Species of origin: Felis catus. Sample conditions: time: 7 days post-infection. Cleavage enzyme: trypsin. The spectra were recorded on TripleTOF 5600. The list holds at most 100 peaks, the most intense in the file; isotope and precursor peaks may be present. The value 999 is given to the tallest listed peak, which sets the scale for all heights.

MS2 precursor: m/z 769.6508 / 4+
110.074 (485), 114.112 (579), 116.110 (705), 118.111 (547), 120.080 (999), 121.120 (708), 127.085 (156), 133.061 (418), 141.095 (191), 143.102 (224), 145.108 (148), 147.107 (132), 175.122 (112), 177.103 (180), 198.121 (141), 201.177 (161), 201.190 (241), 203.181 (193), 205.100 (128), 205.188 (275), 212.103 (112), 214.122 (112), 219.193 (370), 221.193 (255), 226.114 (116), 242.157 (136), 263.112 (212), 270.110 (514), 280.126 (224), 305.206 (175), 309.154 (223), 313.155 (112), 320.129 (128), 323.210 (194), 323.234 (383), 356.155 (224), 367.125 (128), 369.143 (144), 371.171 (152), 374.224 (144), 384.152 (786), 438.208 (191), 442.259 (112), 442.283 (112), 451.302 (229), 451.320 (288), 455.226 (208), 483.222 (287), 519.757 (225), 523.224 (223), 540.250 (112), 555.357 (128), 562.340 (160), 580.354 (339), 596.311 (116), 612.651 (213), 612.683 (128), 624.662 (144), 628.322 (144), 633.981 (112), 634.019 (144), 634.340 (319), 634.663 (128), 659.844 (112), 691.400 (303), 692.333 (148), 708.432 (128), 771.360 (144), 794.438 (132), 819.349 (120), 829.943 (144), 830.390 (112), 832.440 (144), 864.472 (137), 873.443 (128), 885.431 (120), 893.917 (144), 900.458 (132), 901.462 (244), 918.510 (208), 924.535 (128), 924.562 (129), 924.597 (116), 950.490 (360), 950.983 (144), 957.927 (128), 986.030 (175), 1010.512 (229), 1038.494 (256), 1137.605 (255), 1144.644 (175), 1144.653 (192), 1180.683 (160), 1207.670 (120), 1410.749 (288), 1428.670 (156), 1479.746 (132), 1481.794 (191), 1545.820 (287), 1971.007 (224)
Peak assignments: 451.320 = y1, 580.354 = y2, 708.432 = y3, 555.357 = b2, 901.462 = b5, 1038.494 = b6, 519.757 = b6 2+, 1428.670 = b9, 957.927 = b13 2+, 562.340 = y2-H2O, 691.400 = y3-NH3, 1010.512 = a6, 114.112 = tag reporter, 116.110 = tag reporter, 118.111 = tag reporter, 121.120 = tag reporter
Proposed peptide: (+304.21)-HIDC(+57.02)AHVYQNENEVGLAIQEK(+304.21)
Chance of being right: 90%
Other candidates: none close
Error: +1.2 ppm
Matched intensity: 23%
Backbone bonds with an ion: 8 of 20
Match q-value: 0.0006
Source protein: NADP-dependent oxidoreductase domain-containing protein (AKR1B1, A0ABI7WVV1)
Position in protein: 42-62
Neutral mass: 3074.574 Da